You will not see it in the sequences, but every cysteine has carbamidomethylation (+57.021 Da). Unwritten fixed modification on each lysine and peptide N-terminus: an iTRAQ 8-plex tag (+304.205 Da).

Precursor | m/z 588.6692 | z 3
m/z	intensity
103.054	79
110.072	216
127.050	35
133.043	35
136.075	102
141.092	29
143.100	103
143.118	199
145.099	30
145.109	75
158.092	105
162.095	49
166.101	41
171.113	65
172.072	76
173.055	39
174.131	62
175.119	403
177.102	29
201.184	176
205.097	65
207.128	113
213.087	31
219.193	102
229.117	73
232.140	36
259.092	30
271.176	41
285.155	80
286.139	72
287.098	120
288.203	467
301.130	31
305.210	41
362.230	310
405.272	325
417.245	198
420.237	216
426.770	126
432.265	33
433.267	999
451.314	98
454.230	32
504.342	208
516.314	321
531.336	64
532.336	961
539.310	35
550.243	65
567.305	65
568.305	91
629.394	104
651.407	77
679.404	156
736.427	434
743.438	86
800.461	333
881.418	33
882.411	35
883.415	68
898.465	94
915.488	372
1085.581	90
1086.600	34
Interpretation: GAVFGIDGNLVEIR
Posterior probability: 0.99
Formula: C72[13C]7H130N21[15N]O23
Theoretical neutral mass: 1762.9884 Da
Intensity explained: 75%
Backbone bonds with an ion: 13 of 13
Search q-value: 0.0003
Residues whose order the peaks leave open: none
Peaks accounted for:
103.054	79	n/a
110.072	216	n/a
127.050	35	n/a
133.043	35	n/a
136.075	102	n/a
141.092	29	n/a
143.100	103	n/a
143.118	199	int. AV-CO
145.099	30	n/a
145.109	75	n/a
158.092	105	y(1)-NH3
162.095	49	n/a
166.101	41	n/a
171.113	65	int. AV
172.072	76	int. GN
173.055	39	int. DG
174.131	62	n/a
175.119	403	y(1)
177.102	29	int. FG-CO
201.184	176	n/a
205.097	65	int. FG
207.128	113	n/a
213.087	31	n/a
219.193	102	n/a
229.117	73	int. ID
232.140	36	n/a
259.092	30	n/a
271.176	41	y(2)-NH3
285.155	80	int. GNL
286.139	72	int. GID
287.098	120	int. DGN
288.203	467	y(2)
301.130	31	n/a
305.210	41	tag ion
362.230	310	b(1)
405.272	325	a(2)
417.245	198	y(3)
420.237	216	n/a
426.770	126	n/a
432.265	33	n/a
433.267	999	b(2)
451.314	98	n/a
454.230	32	n/a
504.342	208	a(3)
516.314	321	y(4)
531.336	64	n/a
532.336	961	b(3)
539.310	35	n/a
550.243	65	n/a
567.305	65	n/a
568.305	91	n/a
629.394	104	y(5)
651.407	77	a(4)
679.404	156	b(4)
736.427	434	b(5)
743.438	86	y(6)
800.461	333	y(7)
881.418	33	n/a
882.411	35	n/a
883.415	68	n/a
898.465	94	y(8)-NH3
915.488	372	y(8)
1085.581	90	y(10)
1086.600	34	n/a

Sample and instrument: The proteins underwent trypsin digestion. Instrument of acquisition: Q Exactive.